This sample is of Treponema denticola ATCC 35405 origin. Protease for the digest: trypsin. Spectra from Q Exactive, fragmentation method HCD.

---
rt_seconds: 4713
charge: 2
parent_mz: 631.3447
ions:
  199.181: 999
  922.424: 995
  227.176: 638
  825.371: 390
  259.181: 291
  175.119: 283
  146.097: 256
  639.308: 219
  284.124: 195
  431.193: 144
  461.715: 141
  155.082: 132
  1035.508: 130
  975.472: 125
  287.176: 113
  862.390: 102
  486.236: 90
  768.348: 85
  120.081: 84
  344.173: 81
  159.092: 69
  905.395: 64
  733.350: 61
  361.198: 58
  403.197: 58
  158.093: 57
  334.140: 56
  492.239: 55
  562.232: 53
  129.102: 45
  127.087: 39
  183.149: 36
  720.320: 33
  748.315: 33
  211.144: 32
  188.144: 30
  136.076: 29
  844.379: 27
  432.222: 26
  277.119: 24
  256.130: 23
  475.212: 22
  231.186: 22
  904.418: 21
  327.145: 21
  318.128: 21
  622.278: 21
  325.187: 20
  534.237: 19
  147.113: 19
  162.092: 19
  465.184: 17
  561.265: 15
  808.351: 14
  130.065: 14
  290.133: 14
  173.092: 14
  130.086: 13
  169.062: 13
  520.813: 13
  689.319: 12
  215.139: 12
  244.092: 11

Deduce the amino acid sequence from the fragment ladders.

The precursor ion at m/z 631.3447 carries charge 2+, so its neutral mass is 1260.675 Da.

y series, C-terminal residue first, counted from water plus a proton (19.018):
y1 175.119: +156.101 = R
y2 361.198: +186.079 = W
y3 492.239: +131.041 = M
y4 639.308: +147.069 = F
y5 768.348: +129.040 = E
y6 825.371: +57.023 = G
y7 922.424: +97.053 = P
y8 1035.508: +113.084 = L/I
Last y ion to whole peptide (MH+): 226.17 = a gap consistent with L/I + L/I

From these steps alone: [226.17 Da]LPGEFMWR. Any L could be I.

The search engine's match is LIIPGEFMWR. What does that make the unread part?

226.17 Da is LI, whose residues add up to 226.168.
Calculated mass 1260.669 Da; observed 1260.675 Da.

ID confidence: almost certain, 99%
Matched peaks: a2 = 199.181; y7 = 922.424; b2 = 227.176; y6 = 825.371; y1 = 175.119; y4 = 639.308; internal-PGE = 284.124; internal-PGEF = 431.193; y7^2+ = 461.715; internal-PG = 155.082; y8 = 1035.508; y5 = 768.348; immonium F = 120.081; y2-17 = 344.173; immonium W = 159.092; y7-17 = 905.395; y2 = 361.198; y1-17 = 158.093; internal-GEF = 334.140; y3 = 492.239; internal-PGEFM = 562.232; internal-PG-28 = 127.087; internal-IP-28 = 183.149; internal-PGEFMW = 748.315; internal-IP = 211.144; internal-EF = 277.119; y3-17 = 475.212; y7-18 = 904.418; internal-MW = 318.128; y4-17 = 622.278; internal-GEFM = 465.184; y6-17 = 808.351; internal-MW-28 = 290.133